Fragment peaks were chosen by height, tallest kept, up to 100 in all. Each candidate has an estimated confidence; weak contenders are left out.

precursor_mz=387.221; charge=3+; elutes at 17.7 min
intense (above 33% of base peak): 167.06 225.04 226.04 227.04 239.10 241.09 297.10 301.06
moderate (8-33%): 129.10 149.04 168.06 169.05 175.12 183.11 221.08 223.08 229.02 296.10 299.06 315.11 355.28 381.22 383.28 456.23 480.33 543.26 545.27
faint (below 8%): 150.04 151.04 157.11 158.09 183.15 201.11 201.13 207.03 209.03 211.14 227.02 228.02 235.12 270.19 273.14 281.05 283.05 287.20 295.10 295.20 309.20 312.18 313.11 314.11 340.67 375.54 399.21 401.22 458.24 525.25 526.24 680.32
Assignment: RLIPHSGSHR [almost certain]
Molecular formula: C49H82N20O13 | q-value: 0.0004 | Source protein: Gamma-crystallin D (CRYGD, P07320) | Protein's organism: Homo sapiens | Measured neutral mass: 1158.641 Da | Peptide ends: one end was not made by the enzyme
Identified fragments: 175.12 [y1]; 312.18 [y2]; 399.21 [y3]; 456.23 [y4]; 543.26 [y5]; 680.32 [y6]; 340.67 [y6++]; 270.19 [b2]; 383.28 [b3]; 480.33 [b4]; 309.20 [b5++]; 157.11 [y1-H2O]; 158.09 [y1-NH3]; 525.25 [y5-H2O]; 526.24 [y5-NH3]; 355.28 [a3]

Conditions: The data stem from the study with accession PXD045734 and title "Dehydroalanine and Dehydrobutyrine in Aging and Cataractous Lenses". Sampled organism(s): Homo sapiens. Sample details: material: lens fiber cells; extract: urea-soluble fraction; lens region: inner nucleus. For digestion, trypsin was used. Measured on Q Exactive (HCD).